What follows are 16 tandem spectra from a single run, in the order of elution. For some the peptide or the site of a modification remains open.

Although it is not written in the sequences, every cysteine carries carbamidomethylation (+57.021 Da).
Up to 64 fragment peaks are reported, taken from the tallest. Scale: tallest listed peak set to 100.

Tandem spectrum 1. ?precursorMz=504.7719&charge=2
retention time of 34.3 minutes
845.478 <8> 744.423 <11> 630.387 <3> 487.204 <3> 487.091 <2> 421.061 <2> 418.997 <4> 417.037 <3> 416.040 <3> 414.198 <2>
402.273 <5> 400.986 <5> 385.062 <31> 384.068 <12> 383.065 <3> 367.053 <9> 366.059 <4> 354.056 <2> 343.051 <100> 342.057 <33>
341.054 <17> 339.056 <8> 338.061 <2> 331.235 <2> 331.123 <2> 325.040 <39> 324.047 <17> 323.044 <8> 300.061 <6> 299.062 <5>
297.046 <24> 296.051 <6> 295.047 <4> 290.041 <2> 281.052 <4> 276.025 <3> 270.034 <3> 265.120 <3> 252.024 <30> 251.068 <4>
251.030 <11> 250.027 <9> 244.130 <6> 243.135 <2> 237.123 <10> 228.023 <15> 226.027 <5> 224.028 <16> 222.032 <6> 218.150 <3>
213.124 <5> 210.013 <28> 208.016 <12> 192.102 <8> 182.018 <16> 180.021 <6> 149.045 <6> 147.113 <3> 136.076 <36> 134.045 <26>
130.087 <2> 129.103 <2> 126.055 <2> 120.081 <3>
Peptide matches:
1) YTNDIALAK (0.90)
Formula: C45H73N11O15 | Mass error: +0.5 ppm | Peptide ends: one end was not made by the enzyme
Interpreted peaks: 129.103: y1-H2O+, 130.087: y1-NH3+, 136.076: imm Y, 147.113: y1+, 218.150: y2+, 237.123: a2+, 265.120: b2+, 331.235: y3+, 402.273: y4+, 630.387: y6+, 744.423: y7+, 845.478: y8+

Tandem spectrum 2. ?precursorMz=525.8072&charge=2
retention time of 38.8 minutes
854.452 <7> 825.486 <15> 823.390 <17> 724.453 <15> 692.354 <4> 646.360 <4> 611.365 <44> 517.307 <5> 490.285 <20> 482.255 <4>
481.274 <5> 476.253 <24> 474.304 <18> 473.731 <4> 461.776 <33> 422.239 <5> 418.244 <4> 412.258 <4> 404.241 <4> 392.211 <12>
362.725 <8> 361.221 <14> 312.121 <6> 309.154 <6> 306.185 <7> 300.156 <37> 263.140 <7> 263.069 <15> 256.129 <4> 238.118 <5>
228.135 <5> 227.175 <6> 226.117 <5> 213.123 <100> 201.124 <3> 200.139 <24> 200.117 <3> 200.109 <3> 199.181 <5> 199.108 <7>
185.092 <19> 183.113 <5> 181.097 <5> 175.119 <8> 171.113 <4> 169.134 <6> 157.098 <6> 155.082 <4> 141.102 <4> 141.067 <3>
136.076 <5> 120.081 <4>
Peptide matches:
1) AGPTLHISVR (0.99)
Formula: C46H79N15O13 | Mass error: +1.6 ppm | Peptide ends: one end was not made by the enzyme
Interpreted peaks: 175.119: y1+, 226.117: b3+, 238.118: int(GPT-H2O), 256.129: int(GPT), 306.185: y5++, 309.154: b4-H2O+, 361.221: y3+, 362.725: y6++, 404.241: y7-H2O++, 422.239: b5-H2O+, 461.776: y8++, 474.304: y4+, 481.274: y9-H2O++, 490.285: y9++, 611.365: y5+, 724.453: y6+, 825.486: y7+

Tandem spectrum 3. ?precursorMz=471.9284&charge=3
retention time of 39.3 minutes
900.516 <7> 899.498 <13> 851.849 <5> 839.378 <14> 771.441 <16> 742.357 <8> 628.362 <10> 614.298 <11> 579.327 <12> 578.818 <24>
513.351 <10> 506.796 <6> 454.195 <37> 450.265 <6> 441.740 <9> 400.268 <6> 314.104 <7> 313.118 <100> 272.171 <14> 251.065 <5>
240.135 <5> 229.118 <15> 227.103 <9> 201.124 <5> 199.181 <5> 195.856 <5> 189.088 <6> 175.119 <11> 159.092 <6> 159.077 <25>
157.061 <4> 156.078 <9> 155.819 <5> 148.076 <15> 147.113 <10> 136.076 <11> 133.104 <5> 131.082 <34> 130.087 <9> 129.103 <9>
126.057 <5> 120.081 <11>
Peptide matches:
1) SAVGSLQEEIKPR (0.99)
Formula: C60H104N18O21 | Mass error: +0.7 ppm | Peptide ends: one end was not made by the enzyme
Interpreted peaks: 131.082: a2+, 159.077: b2+, 175.119: y1+, 240.135: b3-H2O+, 272.171: y2+, 400.268: y3+, 441.740: y7-NH3++, 506.796: y8++, 513.351: y4+, 578.818: y10++, 628.362: y11++, 771.441: y6+, 899.498: y7+

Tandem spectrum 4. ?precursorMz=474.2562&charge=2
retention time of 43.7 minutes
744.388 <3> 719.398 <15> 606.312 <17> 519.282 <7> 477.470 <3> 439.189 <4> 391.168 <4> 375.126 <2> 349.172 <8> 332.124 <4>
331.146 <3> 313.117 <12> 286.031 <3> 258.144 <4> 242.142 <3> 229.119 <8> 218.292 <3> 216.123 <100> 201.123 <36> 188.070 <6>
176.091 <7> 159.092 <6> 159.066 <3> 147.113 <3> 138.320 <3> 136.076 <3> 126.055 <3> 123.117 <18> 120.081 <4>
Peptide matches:
1) DIISGISDK (0.99)
Formula: C40H70N10O16 | Mass error: +0.8 ppm | Peptide ends: one end was not made by the enzyme
Interpreted peaks: 147.113: y1+, 201.123: a2+, 229.119: b2+, 258.144: int(ISG), 349.172: y3+, 519.282: y5+, 606.312: y6+, 719.398: y7+

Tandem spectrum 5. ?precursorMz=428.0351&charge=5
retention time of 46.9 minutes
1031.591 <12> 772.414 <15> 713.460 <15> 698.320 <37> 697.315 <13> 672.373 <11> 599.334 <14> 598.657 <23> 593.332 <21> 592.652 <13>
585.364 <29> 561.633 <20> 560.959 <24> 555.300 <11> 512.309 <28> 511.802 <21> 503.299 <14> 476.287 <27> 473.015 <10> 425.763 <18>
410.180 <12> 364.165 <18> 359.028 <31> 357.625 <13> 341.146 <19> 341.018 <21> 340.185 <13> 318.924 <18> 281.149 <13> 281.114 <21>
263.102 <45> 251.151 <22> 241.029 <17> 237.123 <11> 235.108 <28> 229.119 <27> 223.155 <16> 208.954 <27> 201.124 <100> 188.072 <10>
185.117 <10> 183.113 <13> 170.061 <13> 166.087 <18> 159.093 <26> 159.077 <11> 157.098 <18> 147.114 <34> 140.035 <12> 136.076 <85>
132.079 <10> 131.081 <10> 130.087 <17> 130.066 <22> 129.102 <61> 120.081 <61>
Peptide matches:
1) LDLLHAEGTYATHKPEIVK as its M+1 isotope (0.99)
Formula: C97H155N25O29
Interpreted peaks: 129.102: y1-H2O+, 130.087: y1-NH3+, 136.076: imm Y, 147.114: y1+, 201.124: a2+, 229.119: b2+, 425.763: y7++, 476.287: y8++, 511.802: y9++, 560.959: y15+++, 585.364: y5+, 593.332: y10++, 598.657: y16+++, 672.373: y12++, 713.460: y6+, 772.414: y14++

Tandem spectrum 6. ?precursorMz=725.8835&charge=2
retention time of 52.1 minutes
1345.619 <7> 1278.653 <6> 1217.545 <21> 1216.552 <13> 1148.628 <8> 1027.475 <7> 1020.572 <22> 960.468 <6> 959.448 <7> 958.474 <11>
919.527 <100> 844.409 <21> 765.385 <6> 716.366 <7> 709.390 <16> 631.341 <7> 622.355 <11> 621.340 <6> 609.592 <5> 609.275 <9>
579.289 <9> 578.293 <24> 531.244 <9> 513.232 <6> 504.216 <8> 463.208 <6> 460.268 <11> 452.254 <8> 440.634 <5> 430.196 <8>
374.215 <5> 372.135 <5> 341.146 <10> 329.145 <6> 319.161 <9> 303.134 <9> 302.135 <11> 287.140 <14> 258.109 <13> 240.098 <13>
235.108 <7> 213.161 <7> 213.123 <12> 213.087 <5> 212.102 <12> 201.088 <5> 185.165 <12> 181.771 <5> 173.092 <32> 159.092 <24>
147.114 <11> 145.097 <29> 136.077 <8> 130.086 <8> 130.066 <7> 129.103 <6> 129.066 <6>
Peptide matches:
1) TAEQTPLSGLYAAK as its M+1 isotope (0.99)
Formula: C64H104N16O22
Interpreted peaks: 129.103: y1-H2O+, 130.086: y1-NH3+, 136.077: imm Y, 145.097: a2+, 147.114: y1+, 173.092: b2+, 201.088: int(AE), 235.108: int(YA), 240.098: int(EQ-H2O), 258.109: int(EQ), 302.135: b3+, 329.145: int(AEQ), 430.196: b4+, 452.254: y4+, 460.268: y9++, 513.232: b5-H2O+, 531.244: b5+, 622.355: y6+, 709.390: y7+, 716.366: prec-H2O++, 919.527: y9+, 1020.572: y10+, 1148.628: y11+

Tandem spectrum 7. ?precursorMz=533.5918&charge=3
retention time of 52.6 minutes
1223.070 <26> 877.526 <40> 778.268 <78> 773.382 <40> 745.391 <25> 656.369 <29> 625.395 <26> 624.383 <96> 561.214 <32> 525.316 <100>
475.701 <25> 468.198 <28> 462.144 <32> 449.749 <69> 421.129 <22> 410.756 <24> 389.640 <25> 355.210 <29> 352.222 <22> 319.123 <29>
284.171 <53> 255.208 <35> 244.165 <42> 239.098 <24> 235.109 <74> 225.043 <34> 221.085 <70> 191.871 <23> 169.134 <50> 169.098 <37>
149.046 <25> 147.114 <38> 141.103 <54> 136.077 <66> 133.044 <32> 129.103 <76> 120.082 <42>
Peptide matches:
1) CWDVCGPVVGIAHK as its M+1 isotope (0.99)
Formula: C70H108N20O19S2
Interpreted peaks: 129.103: y1-H2O+, 133.044: a1+, 147.114: y1+, 284.171: y2+, 319.123: a2+, 355.210: y3+, 410.756: y8++, 462.144: b3+, 525.316: y5+, 561.214: b4+, 624.383: y6+, 778.268: b6+, 877.526: y9+

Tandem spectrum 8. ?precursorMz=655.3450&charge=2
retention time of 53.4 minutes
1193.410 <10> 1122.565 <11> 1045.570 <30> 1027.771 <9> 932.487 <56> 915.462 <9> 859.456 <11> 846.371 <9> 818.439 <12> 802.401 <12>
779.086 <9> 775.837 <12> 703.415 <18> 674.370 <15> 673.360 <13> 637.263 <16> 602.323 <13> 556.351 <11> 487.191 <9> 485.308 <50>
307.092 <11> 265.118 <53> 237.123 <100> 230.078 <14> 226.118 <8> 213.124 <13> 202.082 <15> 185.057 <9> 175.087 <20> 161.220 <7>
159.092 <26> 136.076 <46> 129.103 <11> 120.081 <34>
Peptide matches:
1) TYINN(+0.98)FAPQLK (0.95)
Formula: C61H92N14O18 | Mass error: +3.1 ppm
Interpreted peaks: 120.081: imm F, 129.103: y1-H2O+, 136.076: imm Y, 202.082: int(NN(+0.98)-CO), 226.118: int(PQ), 230.078: int(NN(+0.98)), 237.123: a2+, 265.118: b2+, 485.308: y4+, 556.351: y5+, 703.415: y6+, 818.439: y7+, 915.462: y8-NH3+, 932.487: y8+, 1045.570: y9+

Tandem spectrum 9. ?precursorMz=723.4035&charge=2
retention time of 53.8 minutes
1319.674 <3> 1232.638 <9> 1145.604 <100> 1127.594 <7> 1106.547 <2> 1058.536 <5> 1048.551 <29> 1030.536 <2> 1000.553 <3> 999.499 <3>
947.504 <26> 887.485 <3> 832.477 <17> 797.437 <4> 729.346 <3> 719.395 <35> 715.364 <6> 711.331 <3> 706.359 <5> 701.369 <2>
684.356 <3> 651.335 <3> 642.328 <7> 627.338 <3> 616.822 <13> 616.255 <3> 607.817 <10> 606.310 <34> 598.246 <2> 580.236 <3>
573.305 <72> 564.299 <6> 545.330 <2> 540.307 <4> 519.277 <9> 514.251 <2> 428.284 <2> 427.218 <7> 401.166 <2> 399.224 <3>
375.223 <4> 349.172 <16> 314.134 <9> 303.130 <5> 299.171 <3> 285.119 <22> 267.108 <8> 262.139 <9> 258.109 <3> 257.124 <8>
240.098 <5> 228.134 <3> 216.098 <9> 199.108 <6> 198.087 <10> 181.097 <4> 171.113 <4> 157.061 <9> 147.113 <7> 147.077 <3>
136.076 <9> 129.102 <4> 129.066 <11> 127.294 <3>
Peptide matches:
1) LNAFIETQTPIAK (0.50)
2) something else (0.50)
Interpreted peaks: 129.102: y1-H2O+, 147.113: y1+, 228.134: b2+, 299.171: b3+, 428.284: y4+, 887.485: y8+, 1000.553: y9+

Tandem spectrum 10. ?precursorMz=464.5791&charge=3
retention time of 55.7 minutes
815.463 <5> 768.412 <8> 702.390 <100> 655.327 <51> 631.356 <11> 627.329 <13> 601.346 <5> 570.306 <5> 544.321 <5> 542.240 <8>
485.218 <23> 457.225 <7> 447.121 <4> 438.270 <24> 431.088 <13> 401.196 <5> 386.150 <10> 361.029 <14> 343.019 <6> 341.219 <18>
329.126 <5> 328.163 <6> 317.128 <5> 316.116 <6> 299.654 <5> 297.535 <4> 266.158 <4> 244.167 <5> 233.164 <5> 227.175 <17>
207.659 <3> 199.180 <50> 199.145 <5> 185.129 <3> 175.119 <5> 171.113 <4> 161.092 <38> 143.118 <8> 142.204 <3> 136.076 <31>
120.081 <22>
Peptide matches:
1) FLDEALTYPPPK as its M+1 isotope (0.99)
Formula: C67H99N13O19
Interpreted peaks: 120.081: imm F, 136.076: imm Y, 171.113: y3++, 233.164: a2+, 244.167: y2+, 316.116: int(DEA), 341.219: y3+, 438.270: y4+, 601.346: y5+, 702.390: y6+, 815.463: y7+

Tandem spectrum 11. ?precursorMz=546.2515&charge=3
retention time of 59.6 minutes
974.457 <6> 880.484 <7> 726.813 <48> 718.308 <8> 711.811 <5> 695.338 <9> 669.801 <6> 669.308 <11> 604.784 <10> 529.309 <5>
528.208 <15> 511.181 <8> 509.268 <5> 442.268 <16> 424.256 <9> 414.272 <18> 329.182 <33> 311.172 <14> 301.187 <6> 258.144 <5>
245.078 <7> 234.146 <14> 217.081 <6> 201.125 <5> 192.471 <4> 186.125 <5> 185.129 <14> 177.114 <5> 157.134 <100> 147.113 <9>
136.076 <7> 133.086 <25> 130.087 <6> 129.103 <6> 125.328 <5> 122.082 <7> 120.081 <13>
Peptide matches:
1) AIDESFGSLGEFQSK and a sodium ion in place of a proton (+21.982 Da), position not fixed by the fragments (0.90)
Interpreted peaks: 120.081: imm F, 129.103: y1-H2O+, 130.087: y1-NH3+, 147.113: y1+, 157.134: a2+, 185.129: b2+, 201.125: int(SL), 217.081: int(ES), 234.146: y2+, 245.078: int(DE), 258.144: int(GSL), 509.268: y4+, 604.784: y11++, 669.308: y12++, 718.308: y13-NH3++, 726.813: y13++, 974.457: y9+

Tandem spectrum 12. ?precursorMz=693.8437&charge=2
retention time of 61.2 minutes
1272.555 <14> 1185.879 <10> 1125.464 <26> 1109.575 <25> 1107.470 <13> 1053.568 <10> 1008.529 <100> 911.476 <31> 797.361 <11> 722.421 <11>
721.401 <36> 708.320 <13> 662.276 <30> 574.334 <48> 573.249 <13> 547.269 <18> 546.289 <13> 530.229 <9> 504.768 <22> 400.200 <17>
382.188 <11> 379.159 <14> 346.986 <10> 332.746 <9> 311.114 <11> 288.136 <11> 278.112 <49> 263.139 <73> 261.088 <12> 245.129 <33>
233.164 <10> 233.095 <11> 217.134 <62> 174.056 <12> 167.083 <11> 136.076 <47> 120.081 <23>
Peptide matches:
1) YNTPW(+3.99)FGATIGR (0.40)
2) something else (0.60)
Interpreted peaks: 120.081: imm F, 136.076: imm Y, 261.088: b2-NH3+, 278.112: b2+, 288.136: int(PW(+3.99)), 379.159: b3+, 504.768: y9++, 546.289: y10-H2O++, 574.334: y6+, 721.401: y7+, 911.476: y8+, 1008.529: y9+, 1109.575: y10+

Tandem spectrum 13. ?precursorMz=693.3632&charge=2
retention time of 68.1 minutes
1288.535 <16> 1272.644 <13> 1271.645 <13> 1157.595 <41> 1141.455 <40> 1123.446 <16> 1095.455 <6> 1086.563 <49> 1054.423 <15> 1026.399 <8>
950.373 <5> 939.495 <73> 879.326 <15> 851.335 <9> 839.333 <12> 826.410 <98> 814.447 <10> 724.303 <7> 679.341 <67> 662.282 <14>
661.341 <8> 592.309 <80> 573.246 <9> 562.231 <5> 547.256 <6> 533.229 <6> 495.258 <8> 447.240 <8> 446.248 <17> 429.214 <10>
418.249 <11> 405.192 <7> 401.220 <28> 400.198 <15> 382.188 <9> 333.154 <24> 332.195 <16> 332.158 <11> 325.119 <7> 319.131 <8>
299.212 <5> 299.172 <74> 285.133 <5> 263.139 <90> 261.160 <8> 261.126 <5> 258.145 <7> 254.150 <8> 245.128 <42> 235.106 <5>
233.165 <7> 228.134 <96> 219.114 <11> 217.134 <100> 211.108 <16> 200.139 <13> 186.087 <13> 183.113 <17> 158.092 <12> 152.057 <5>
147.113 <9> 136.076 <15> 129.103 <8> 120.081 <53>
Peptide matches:
1) INAFLFSPYGQK as its M+1 isotope (0.99)
Formula: C67H97N15O17
Interpreted peaks: 120.081: imm F, 129.103: y1-H2O+, 136.076: imm Y, 147.113: y1+, 158.092: int(NA-CO), 186.087: int(NA), 200.139: a2+, 211.108: b2-NH3+, 219.114: int(AF), 228.134: b2+, 233.165: int(FL-CO), 235.106: int(FS), 258.145: y2-NH3+, 261.126: int(PY), 261.160: int(FL), 299.172: b3+, 332.158: int(FSP), 332.195: y3+, 333.154: int(NAF), 405.192: y7-NH3++, 429.214: b4-NH3+, 495.258: y4+, 592.309: y5+, 679.341: y6+, 826.410: y7+, 939.495: y8+, 1086.563: y9+, 1157.595: y10+, 1271.645: y11+, 1272.644: y11+ isotope

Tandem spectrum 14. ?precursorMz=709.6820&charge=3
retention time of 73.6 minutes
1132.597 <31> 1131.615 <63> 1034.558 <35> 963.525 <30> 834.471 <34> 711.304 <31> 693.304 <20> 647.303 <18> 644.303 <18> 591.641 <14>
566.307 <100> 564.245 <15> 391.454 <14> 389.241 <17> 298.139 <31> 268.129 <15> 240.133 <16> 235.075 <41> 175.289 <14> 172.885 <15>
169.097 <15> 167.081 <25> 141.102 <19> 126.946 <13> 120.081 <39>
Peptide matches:
1) SM(+15.99)LSFEPSTPAEFQAVLEK (0.90)
Formula: C95H147N21O32S | Mass error: -0.0 ppm | Peptide ends: one end was not made by the enzyme
Interpreted peaks: 120.081: imm F, 141.102: int(PA-CO), 169.097: int(PA), 235.075: b2+, 298.139: int(PAE), 389.241: y3+, 564.245: b5-H2O+, 566.307: y10++, 644.303: int(PAEFQA), 647.303: b6-CH4SO+, 693.304: b6-H2O+, 711.304: b6+, 834.471: y7+, 963.525: y8+, 1034.558: y9+, 1131.615: y10+

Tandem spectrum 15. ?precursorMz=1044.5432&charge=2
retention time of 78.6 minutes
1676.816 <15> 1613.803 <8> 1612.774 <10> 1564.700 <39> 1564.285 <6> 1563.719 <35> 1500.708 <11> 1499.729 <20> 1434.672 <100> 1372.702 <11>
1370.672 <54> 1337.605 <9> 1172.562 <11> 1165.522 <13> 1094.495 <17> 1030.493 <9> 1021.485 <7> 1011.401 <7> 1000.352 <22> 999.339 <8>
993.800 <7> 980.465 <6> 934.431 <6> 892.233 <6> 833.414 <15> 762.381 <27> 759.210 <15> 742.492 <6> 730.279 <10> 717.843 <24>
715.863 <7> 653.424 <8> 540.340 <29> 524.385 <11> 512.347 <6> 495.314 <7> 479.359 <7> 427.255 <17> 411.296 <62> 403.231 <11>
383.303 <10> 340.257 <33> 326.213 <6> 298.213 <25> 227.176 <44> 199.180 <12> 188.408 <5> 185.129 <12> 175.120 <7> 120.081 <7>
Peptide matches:
1) LLLAIEPTAANM(+15.99)APFDLDR as its M+1 isotope (0.99)
Formula: C93H151N23O29S
Interpreted peaks: 120.081: imm F, 175.120: y1+, 185.129: int(LA), 199.180: a2+, 227.176: b2+, 298.213: int(LLA), 340.257: b3+, 383.303: a4+, 403.231: y3+, 411.296: b4+, 427.255: int(LAIE), 524.385: b5+, 653.424: b6+, 717.843: y13++, 762.381: y6+, 833.414: y7+, 980.465: y8+, 1030.493: y9-CH4SO+, 1094.495: y9+, 1165.522: y10+, 1337.605: y12+, 1370.672: y13-CH4SO+, 1434.672: y13+, 1563.719: y14+, 1676.816: y15+

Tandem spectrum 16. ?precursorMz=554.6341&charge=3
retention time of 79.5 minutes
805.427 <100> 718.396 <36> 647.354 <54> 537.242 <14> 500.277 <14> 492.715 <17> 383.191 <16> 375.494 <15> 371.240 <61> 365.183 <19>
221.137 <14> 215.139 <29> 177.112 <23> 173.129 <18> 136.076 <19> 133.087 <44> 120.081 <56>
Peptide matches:
1) EIASLASAISAFEPVR as its M+1 isotope (0.90)
Formula: C74H121N19O24
Interpreted peaks: 120.081: imm F, 215.139: a2+, 371.240: y3+, 383.191: b4-H2O+, 500.277: y4+, 647.354: y5+, 718.396: y6+, 805.427: y7+

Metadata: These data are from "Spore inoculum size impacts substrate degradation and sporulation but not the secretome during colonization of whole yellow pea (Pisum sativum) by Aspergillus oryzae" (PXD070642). Species in the dataset: Lathyrus oleraceus and Aspergillus oryzae RIB40. Sample conditions: material: aqueous extract of colonized pea; time: 7 days; medium: whole yellow pea (solid-state fermentation). The sample was digested using trypsin. Analysis was carried out on Orbitrap Exploris 480.